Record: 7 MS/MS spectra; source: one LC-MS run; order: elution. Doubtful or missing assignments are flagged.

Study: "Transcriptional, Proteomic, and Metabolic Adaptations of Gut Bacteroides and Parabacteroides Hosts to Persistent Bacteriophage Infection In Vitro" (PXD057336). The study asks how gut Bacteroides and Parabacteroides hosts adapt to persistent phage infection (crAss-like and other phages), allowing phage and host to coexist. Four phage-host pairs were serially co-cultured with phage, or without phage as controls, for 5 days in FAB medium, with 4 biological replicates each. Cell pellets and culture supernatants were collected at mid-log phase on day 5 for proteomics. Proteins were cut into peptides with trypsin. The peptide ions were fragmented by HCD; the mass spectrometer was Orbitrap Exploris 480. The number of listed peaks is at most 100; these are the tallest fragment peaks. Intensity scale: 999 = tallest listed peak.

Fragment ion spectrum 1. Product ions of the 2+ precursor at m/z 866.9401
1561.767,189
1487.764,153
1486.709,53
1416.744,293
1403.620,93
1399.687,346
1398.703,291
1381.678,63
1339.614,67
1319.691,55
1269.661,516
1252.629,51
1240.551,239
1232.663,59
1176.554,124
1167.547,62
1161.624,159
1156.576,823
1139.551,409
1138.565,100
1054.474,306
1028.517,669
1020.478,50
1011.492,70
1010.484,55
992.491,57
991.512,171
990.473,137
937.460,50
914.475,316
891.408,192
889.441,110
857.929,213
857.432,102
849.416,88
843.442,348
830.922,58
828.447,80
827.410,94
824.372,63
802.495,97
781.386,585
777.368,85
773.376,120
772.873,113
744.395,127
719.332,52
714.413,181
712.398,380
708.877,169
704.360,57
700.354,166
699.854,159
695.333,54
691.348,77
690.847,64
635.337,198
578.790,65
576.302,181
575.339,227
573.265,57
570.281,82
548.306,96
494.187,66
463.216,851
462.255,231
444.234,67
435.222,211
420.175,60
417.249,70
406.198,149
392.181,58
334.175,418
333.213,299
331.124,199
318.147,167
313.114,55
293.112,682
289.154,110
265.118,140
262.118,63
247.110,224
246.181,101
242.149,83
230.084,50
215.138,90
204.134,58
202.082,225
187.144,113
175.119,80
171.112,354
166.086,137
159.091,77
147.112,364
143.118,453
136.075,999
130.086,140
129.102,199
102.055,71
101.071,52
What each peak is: {"Imm-Q": 101.071, "Imm-E": 102.055, "y(1)-H2O": 129.102, "y(1)-NH3": 130.086, "Imm-Y": 136.075, "a(2)": 143.118, "y(1)": 147.112, "b(2)": 171.112, "internal IQ": 242.149, "y(2)": 246.181, "internal YE-CO": 265.118, "internal YE": 293.112, "y(3)": 333.213, "b(3)": 334.175, "internal VYE": 392.181, "internal YEI": 406.198, "a(4)": 435.222, "y(4)": 462.255, "b(4)": 463.216, "a(5)": 548.306, "y(10)-NH3++": 570.281, "y(5)": 575.339, "b(5)": 576.302, "y(10)++": 578.790, "y(11)++": 635.337, "y(12)-H2O++": 690.847, "y(12)-NH3++": 691.348, "y(12)++": 699.854, "y(12)++ iso1": 700.354, "b(6)": 704.360, "y(6)": 712.398, "y(13)-NH3++": 772.873, "y(13)-NH3++ iso1": 773.376, "y(13)++": 781.386, "y(14)++": 830.922, "y(7)": 843.442, "precursor-H2O++": 857.432, "precursor-NH3++": 857.929, "b(8)": 889.441, "y(8)": 914.475, "a(9)": 992.491, "y(9)-NH3": 1011.492, "b(9)": 1020.478, "y(9)": 1028.517, "y(10)-H2O": 1138.565, "y(10)": 1156.576, "y(11)": 1269.661, "y(12)": 1398.703, "b(13)": 1486.709, "y(13)": 1561.767}
Candidate peptides:
  AVYEIQNAMHLESVK as its M+1 isotope - 99%
Molecular formula: C76H122N20O24S
Calculated mass: 1730.8662 Da

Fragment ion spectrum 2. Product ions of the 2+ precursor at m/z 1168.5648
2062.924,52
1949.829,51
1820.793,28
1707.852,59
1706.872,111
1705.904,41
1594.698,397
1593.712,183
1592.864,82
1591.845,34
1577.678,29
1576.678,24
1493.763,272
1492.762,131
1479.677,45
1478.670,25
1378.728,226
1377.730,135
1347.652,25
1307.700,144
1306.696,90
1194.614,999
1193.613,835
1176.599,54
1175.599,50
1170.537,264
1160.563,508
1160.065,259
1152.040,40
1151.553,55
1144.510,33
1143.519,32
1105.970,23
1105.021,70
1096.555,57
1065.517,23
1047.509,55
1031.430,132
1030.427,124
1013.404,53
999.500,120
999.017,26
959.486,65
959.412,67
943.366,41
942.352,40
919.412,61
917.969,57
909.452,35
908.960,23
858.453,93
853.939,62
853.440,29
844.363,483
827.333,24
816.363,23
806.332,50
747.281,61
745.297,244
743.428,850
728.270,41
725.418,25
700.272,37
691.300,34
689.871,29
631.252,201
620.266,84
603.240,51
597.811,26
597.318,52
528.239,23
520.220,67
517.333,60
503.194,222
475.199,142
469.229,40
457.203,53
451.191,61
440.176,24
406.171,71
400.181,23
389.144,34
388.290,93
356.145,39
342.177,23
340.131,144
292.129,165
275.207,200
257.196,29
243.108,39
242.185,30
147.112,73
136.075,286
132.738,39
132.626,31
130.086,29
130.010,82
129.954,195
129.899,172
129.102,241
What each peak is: {"y(1)-H2O": 129.102, "y(1)-NH3": 130.086, "Imm-Y": 136.075, "y(1)": 147.112, "internal IK": 242.185, "internal QN": 243.108, "y(2)-H2O": 257.196, "y(2)": 275.207, "internal YQ": 292.129, "b(3)": 340.131, "internal QNV": 342.177, "internal PEE": 356.145, "y(3)": 388.290, "internal NVDA": 400.181, "internal YQN": 406.171, "internal PHTD": 451.191, "internal QNVD": 457.203, "internal PEEI": 469.229, "a(4)": 475.199, "b(4)": 503.194, "y(4)": 517.333, "internal PEEIK": 597.318, "b(5)": 631.252, "y(6)-H2O": 725.418, "b(6)-NH3": 728.270, "y(6)": 743.428, "b(6)": 745.297, "b(7)-NH3": 827.333, "b(7)": 844.363, "y(15)++": 853.440, "y(7)": 858.453, "y(16)-NH3++": 908.960, "b(9)-NH3": 1013.404, "b(9)": 1030.427, "b(9) iso1": 1031.430, "y(9)": 1096.555, "b(10)": 1143.519, "y(10)-H2O": 1175.599, "y(10)-H2O iso1": 1176.599, "y(10)": 1193.613, "y(10) iso1": 1194.614, "y(11)": 1306.696, "y(11) iso1": 1307.700, "y(12)": 1377.730, "y(12) iso1": 1378.728, "b(13)": 1478.670, "y(13)": 1492.762, "b(14)-NH3": 1576.678, "b(14)-NH3 iso1": 1577.678}
Candidate peptides:
  C(pyrocam)PVYQNVDALPHTDPEEIKK - 70%

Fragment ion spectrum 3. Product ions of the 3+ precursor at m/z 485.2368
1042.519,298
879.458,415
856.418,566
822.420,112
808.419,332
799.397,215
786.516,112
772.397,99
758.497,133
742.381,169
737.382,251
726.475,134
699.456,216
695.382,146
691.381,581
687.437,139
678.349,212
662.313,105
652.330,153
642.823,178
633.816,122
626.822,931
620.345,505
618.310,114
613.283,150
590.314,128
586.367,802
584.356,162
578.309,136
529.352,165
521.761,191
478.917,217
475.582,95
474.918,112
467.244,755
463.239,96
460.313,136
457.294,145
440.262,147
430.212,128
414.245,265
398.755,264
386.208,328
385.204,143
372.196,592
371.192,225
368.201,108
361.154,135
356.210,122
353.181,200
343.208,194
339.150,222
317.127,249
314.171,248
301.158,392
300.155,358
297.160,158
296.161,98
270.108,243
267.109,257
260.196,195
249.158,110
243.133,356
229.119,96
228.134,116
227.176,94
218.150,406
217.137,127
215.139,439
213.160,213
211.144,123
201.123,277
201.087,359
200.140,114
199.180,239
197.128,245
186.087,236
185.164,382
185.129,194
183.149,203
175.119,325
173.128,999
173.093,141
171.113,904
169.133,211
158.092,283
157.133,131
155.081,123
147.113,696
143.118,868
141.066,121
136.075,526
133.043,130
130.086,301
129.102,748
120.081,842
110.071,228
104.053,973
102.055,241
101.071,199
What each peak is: {"Imm-M": 104.053, "y(1)-H2O": 129.102, "y(1)-NH3": 130.086, "Imm-C(cam)": 133.043, "y(1)": 147.113, "a(2)": 158.092, "b(2)": 186.087, "y(2)": 260.196, "b(3)": 317.127, "b(4)": 430.212, "y(4)": 460.313, "y(5)": 620.345, "y(6)": 691.381, "y(7)": 822.420}
Candidate peptides:
  NAMLSNMAC(cam)SLIK as its M+1 isotope - 95%
Molecular formula: C59H105N17O19S3
Calculated mass: 1451.6935 Da

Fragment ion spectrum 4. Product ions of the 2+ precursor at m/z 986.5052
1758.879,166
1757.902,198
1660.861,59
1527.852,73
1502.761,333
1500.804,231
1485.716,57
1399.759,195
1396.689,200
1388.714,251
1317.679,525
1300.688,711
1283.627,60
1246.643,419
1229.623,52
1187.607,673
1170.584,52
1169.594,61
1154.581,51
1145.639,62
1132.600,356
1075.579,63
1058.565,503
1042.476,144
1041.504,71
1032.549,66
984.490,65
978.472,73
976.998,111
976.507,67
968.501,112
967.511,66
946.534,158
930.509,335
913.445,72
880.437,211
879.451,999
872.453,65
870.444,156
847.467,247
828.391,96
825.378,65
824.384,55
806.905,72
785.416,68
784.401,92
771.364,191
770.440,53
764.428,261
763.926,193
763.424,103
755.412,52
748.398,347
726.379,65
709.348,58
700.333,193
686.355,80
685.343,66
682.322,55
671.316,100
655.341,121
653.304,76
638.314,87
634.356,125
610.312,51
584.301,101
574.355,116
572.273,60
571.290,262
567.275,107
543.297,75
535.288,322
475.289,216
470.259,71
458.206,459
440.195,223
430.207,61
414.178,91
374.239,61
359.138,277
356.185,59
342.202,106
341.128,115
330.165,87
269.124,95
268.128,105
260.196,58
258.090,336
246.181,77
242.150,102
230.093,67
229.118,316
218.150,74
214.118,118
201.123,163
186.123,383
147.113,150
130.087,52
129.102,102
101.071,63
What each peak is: {"Imm-Q": 101.071, "y(1)-H2O": 129.102, "y(1)-NH3": 130.087, "y(1)": 147.113, "a(2)": 201.123, "b(2)": 229.118, "y(2)": 260.196, "b(3)": 342.202, "b(4)": 470.259, "y(4)": 535.288, "b(5)-NH3": 567.275, "b(5)": 584.301, "y(5)": 634.356, "b(6)-NH3": 638.314, "b(6)": 655.341, "b(7)-NH3": 709.348, "b(7)": 726.379, "y(6)": 748.398, "y(15)-H2O++": 806.905, "y(7)": 847.467, "y(16)++": 872.453, "y(8)": 946.534, "y(9)": 1075.579, "y(10)": 1132.600, "y(11)-NH3": 1229.623, "y(11)": 1246.643, "y(12)": 1317.679, "y(13)": 1388.714, "y(14)": 1502.761}
Candidate peptides:
  VELQNAANGEVVNVGW(diox)IK - 90%
Molecular formula: C86H138N24O29
Calculated mass: 1971.0062 Da

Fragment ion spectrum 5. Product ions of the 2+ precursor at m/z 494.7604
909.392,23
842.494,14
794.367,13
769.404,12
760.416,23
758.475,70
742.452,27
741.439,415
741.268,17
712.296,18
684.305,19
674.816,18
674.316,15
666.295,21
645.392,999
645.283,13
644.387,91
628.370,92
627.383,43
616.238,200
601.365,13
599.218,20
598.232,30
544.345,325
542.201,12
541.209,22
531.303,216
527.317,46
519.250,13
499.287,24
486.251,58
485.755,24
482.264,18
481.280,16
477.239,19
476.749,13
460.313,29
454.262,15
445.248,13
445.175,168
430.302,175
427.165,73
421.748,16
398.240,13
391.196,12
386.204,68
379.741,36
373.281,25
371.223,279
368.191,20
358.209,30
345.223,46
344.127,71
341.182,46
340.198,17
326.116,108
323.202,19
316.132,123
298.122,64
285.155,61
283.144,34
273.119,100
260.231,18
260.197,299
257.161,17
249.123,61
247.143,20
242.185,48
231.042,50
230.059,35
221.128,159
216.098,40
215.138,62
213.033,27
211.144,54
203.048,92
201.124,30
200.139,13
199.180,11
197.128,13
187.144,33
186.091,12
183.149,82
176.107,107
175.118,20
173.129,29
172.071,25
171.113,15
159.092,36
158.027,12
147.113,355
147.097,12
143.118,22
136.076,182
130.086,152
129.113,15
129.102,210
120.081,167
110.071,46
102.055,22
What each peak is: {"y(1)-H2O": 129.102, "y(1)-NH3": 130.086, "internal GI-CO": 143.118, "y(1)": 147.113, "internal GI": 171.113, "internal NG": 172.071, "internal SI-CO": 173.129, "internal IT-CO": 187.144, "internal IT-H2O": 197.128, "internal SI": 201.124, "a(2)": 203.048, "b(2)-H2O": 213.033, "internal IT": 215.138, "internal TN": 216.098, "b(2)": 231.042, "y(2)-H2O": 242.185, "y(2)": 260.197, "internal TNG": 273.119, "internal NGI": 285.155, "a(3)": 316.132, "y(6)++": 323.202, "b(3)-H2O": 326.116, "b(3)": 344.127, "y(3)": 373.281, "y(7)++": 379.741, "internal ITNG": 386.204, "internal NGIL": 398.240, "b(4)-H2O": 427.165, "y(4)": 430.302, "b(4)": 445.175, "precursor-H2O++": 485.755, "precursor-NH3++": 486.251, "y(5)-NH3": 527.317, "b(5)-H2O": 541.209, "y(5)": 544.345, "b(6)-H2O": 598.232, "b(6)-NH3": 599.218, "b(6)": 616.238, "y(6)-H2O": 627.383, "y(6)-NH3": 628.370, "y(6)": 645.392, "b(7)-NH3": 712.296, "y(7)": 758.475}
Candidate peptides:
  C(pyrocam)SITNGILK - 75%

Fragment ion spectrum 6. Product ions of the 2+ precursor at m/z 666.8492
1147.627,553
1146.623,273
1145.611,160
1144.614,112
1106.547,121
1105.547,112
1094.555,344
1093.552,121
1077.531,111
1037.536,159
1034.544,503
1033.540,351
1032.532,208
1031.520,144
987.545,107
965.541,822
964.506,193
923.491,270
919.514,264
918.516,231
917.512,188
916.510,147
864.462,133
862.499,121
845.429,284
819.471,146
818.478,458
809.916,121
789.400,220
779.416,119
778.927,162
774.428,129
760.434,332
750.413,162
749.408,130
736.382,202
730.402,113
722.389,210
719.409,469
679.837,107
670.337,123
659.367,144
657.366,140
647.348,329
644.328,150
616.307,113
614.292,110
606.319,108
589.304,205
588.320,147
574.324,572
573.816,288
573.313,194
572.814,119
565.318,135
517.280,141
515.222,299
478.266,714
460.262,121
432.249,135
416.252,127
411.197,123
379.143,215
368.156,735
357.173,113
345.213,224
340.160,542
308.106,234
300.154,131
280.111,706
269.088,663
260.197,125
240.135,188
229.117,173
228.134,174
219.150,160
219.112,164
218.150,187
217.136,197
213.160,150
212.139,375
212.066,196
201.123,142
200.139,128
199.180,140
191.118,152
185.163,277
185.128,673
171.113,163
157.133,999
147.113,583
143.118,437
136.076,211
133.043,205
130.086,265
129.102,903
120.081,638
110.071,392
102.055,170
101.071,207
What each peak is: {"Imm-Q": 101.071, "Imm-F": 120.081, "y(1)-H2O": 129.102, "y(1)-NH3": 130.086, "Imm-Y": 136.076, "y(1)": 147.113, "y(2)-H2O": 200.139, "y(2)-NH3": 201.123, "b(3)": 212.066, "y(2)": 218.150, "b(4)": 269.088, "a(5)": 340.160, "b(5)": 368.156, "y(4)": 478.266, "b(6)": 515.222, "y(5)-NH3": 589.304, "y(5)": 606.319, "b(7)": 614.292, "y(6)": 719.409, "y(7)": 818.478, "y(8)": 965.541}
Candidate peptides:
  GN(-nh3)GGVFVLQPYAK - 70%

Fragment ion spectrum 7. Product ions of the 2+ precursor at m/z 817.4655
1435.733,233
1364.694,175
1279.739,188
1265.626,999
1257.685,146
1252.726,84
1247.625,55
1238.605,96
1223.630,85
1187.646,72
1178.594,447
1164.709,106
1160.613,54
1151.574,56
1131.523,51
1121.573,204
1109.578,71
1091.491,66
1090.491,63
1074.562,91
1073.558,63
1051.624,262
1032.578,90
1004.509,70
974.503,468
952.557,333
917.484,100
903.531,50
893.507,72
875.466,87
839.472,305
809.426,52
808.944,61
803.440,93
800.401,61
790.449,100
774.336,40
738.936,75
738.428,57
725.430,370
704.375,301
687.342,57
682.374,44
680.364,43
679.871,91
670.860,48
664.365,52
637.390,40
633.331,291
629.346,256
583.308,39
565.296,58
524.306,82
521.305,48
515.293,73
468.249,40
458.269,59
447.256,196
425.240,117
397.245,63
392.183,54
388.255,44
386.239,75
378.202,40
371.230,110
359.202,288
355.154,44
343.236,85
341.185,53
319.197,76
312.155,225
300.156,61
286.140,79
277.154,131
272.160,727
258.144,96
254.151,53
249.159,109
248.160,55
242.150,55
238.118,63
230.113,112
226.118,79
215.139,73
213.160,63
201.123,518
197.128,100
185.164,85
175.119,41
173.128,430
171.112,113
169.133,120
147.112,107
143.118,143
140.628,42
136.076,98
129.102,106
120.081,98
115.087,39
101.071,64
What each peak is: {"y(1)": 175.119, "b(3)-H2O": 238.118, "y(3)": 359.202, "y(4)": 458.269, "y(5)": 515.293, "b(6)-H2O": 565.296, "b(6)": 583.308, "b(7)-H2O": 664.365, "b(7)": 682.374, "y(7)": 725.430, "y(14)++": 738.428, "y(14)++ iso1": 738.936, "y(8)": 839.472, "y(9)": 952.557, "y(10)": 1051.624, "y(11)": 1164.709, "y(12)": 1279.739}
Candidate peptides:
  GTPVDIVLNPLGVPSR - 99%
Molecular formula: C73H124N20O22
Calculated mass: 1632.9199 Da